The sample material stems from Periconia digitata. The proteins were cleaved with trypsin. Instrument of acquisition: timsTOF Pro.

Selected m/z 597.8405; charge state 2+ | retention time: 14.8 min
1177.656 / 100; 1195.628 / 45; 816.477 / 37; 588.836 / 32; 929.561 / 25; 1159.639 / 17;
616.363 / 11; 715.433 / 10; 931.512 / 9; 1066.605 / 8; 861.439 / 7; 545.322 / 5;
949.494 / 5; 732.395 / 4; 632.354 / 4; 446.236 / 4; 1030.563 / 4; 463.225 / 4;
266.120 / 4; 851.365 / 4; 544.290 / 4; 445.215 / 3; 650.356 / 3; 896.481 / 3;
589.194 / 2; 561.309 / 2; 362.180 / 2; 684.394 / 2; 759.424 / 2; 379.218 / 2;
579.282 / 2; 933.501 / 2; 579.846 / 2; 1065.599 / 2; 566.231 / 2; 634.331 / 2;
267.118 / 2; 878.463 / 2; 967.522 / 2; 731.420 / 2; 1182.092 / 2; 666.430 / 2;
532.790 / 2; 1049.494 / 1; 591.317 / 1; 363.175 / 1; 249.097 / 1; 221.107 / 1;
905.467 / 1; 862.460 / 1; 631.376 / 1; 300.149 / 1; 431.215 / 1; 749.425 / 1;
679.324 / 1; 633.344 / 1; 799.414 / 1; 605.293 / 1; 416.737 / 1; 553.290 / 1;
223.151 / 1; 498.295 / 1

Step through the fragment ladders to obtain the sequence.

With m/z 597.8405 and charge 2+, the precursor has a neutral mass of 1193.666 Da.

Take water plus a proton (19.018) as the start and read the y series from the C-terminus:
y ion 545.322: +526.304 = unidentified residues
y ion 616.363: +71.041 = A
y ion 715.433: +99.070 = V
y ion 816.477: +101.044 = T
y ion 929.561: +113.084 = L/I
y ion 1066.605: +137.044 = H
The whole peptide (MH+) lies 128.07 above the last y ion, matching Q

b series, N-terminal end first, starting from the mass of a proton (1.007):
b2 266.120: +265.113 = a gap consistent with H + Q
b ion 650.356: +384.236 = unidentified residues
b ion 749.425: +99.069 = V
b ion 878.463: +129.038 = E
b ion 949.494: +71.031 = A
How far from the last b ion to MH+ minus water? 227.17 = a gap consistent with K + V

That gives QHLTVAVEA{227.17}; these steps do not settle the rest. L is written for L/I.

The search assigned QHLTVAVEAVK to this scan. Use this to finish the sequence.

VK accounts for the 227.17 gap (calc. 227.163).
The peptide's calculated mass is 1193.677 Da.

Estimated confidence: firm
Identified fragments: 249.097 (b2-17); 266.120 (b2); 362.180 (b3-17); 431.215 (b8-17^2); 463.225 (b4-17); 545.322 (y5); 561.309 (b5-18); 588.836 (p-18^2); 616.363 (y6); 632.354 (b6-18); 633.344 (b6-17); 650.356 (b6); 715.433 (y7); 731.420 (b7-18); 732.395 (b7-17); 749.425 (b7); 816.477 (y8); 861.439 (b8-17); 878.463 (b8); 929.561 (y9); 931.512 (b9-18); 949.494 (b9); 1030.563 (b10-18); 1066.605 (y10)